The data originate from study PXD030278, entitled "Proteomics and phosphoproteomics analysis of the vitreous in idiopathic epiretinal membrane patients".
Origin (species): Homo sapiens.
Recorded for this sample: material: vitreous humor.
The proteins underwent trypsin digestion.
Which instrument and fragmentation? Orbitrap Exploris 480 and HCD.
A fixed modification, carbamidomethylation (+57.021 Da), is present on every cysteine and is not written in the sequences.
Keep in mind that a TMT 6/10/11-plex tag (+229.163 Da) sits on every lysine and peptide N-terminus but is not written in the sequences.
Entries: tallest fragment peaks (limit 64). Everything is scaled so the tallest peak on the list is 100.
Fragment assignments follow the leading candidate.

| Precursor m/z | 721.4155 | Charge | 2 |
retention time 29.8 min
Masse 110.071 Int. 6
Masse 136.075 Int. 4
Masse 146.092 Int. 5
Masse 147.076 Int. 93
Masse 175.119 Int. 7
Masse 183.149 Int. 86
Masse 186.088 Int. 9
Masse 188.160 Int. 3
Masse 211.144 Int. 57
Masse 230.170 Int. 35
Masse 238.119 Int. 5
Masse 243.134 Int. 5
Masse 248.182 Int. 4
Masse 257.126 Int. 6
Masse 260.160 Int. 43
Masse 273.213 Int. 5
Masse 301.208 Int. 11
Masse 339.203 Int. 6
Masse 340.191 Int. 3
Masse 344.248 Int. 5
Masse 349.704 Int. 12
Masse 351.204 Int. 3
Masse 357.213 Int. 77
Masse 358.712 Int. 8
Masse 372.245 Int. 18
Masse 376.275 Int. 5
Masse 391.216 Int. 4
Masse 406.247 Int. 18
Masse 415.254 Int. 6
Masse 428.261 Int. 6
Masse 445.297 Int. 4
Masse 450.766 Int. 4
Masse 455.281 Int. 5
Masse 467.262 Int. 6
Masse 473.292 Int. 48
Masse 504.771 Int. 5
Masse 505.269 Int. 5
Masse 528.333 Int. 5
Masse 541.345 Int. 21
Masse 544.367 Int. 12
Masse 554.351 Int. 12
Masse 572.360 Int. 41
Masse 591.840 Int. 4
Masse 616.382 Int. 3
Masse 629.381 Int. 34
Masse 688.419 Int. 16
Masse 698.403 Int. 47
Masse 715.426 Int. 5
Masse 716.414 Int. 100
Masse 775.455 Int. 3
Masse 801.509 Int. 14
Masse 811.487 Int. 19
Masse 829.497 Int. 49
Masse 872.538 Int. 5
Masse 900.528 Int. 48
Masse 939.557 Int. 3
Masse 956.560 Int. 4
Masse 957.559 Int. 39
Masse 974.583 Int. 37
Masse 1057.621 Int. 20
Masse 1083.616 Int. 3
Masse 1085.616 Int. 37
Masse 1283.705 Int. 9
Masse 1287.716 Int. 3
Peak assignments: y1 at 147.08; y2 at 260.16; y3 at 357.21; b1 at 301.21; b2 at 372.25; b3 at 473.29; b4 at 572.36; b5 at 629.38; b6 at 716.41; b7 at 829.50; b8 at 900.53; b9 at 957.56; b10 at 1085.62; y2-17 at 243.13; y3-18 at 339.20; y4-18 at 467.26; b3-18 at 455.28; b4-18 at 554.35; b6-18 at 698.40; b7-18 at 811.49; a1 at 273.21; a2 at 344.25; a3 at 445.30; a4 at 544.37; a6 at 688.42; a8 at 872.54; a10 at 1057.62; internal PL-28 at 183.15; internal GQ at 186.09; internal PL at 211.14; internal AGQ at 257.13; whole tag at 230.17
Assignment: AATVGSLAGQPLQ, probability 99%
Mods: only the fixed ones
Elemental formula: C60[13C]4H109N16[15N]O20
Error: +1.7 ppm
Matched intensity: 81%
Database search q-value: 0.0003
Organism: Homo sapiens